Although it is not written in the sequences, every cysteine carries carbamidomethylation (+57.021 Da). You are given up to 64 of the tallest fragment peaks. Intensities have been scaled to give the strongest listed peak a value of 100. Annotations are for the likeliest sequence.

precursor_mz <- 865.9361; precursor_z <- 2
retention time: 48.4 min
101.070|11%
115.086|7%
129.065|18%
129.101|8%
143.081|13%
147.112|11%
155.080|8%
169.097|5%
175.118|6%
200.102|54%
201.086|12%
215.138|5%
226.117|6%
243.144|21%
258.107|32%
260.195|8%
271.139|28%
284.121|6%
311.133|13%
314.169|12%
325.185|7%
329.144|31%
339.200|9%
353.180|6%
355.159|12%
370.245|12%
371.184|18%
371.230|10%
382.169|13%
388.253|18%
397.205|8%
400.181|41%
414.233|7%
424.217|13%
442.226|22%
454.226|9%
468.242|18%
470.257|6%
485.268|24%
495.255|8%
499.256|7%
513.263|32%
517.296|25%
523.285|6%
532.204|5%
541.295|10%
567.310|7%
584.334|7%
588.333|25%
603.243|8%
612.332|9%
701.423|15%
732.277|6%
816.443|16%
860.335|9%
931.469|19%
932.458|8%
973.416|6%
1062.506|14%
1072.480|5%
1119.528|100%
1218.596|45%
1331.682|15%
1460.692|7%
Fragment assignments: imm. Q (101.070) | a2 (115.086) | internal AG (129.065) | y1-H2O (129.101) | b2 (143.081) | y1 (147.112) | b3 (200.102) | internal AE (201.086) | a4 (243.144) | internal EQ (258.107) | y2 (260.195) | b4 (271.139) | internal AEQ-H2O (311.133) | internal AEL (314.169) | internal AEQ (329.144) | y3-H2O (370.245) | y3-NH3 (371.230) | b5-H2O (382.169) | y3 (388.253) | b5 (400.181) | internal LAEQ (442.226) | a6 (485.268) | b6-H2O (495.255) | b6 (513.263) | y4 (517.296) | a7 (584.334) | y5 (588.333) | b7 (612.332) | y7 (816.443) | y8 (931.469) | y9 (1062.506) | y10 (1119.528) | y11 (1218.596) | y12 (1331.682)
Best candidate: AAGAELVGMDDLAEQIK - 0.99
Modifications: none
Elemental formula: C73H123N19O27S
Calculated mass: 1729.8557 Da
Cleavages seen: 14 of 16
Measured neutral mass: 1729.858 Da
Stretches of unproven order: D11-L12

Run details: The digesting enzyme was trypsin. Data acquired on Q Exactive HF-X.